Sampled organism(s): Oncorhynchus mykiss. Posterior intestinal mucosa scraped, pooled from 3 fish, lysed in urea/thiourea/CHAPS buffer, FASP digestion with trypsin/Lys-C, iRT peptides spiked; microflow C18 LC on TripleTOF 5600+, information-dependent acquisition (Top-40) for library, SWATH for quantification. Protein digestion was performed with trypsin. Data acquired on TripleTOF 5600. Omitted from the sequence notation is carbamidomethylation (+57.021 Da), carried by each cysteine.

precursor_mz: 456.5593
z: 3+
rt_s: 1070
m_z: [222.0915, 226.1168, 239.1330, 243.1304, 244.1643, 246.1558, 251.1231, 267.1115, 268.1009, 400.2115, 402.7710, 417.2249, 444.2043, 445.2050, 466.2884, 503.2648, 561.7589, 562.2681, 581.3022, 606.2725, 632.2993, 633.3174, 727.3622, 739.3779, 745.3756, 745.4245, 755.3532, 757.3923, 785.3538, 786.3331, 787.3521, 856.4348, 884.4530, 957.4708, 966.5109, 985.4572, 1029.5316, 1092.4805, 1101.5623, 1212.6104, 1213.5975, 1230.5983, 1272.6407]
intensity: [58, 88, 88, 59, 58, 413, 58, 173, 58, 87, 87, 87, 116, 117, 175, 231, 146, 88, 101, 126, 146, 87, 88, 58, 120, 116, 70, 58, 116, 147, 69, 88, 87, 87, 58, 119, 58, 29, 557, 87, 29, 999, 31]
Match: HEAERLEQEAR (confidence 99%)
Precursor mass error: -2.1 ppm
Matched intensity: 57%
Backbone bonds with an ion: 6 of 10
Observed mass: 1366.656 Da
Peaks accounted for:
m/z 243.1304: y4-H2O²⁺
m/z 246.1558: y2
m/z 267.1115: b2
m/z 503.2648: y4
m/z 561.7589: b9²⁺
m/z 606.2725: b5-NH3
m/z 632.2993: y5
m/z 727.3622: y6-H2O
m/z 745.3756: y6
m/z 884.4530: y7-NH3
m/z 1101.5623: y9
m/z 1212.6104: y10-H2O
m/z 1213.5975: y10-NH3
m/z 1230.5983: y10